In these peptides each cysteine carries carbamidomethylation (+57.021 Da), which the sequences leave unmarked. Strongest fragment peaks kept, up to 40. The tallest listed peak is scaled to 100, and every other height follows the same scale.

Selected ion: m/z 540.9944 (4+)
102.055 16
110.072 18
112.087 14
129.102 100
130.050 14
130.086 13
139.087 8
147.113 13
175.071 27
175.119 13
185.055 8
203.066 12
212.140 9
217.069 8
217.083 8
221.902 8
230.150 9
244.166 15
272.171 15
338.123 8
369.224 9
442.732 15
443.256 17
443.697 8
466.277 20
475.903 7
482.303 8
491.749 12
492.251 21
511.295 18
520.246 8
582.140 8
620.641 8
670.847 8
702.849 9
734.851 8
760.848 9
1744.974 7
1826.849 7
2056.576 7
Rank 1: unidentified

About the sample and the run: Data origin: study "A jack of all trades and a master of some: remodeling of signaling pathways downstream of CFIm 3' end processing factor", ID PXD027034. Derived from Homo sapiens. The study examines the signalling pathways downstream of the mammalian 3' end processing factor CFIm. Human cell lines with siRNA knockdown or stable overexpression of CFIm25 (NUDT21) or CFIm68 (CPSF6) were profiled by multi-omics, including TMT-labelled proteome and phosphoproteome analysis. These runs are phosphopeptide-enriched TMT pools that each combine several conditions. Sample details: material: cultured cells (cell line). Mass spectrometer: Q Exactive HF.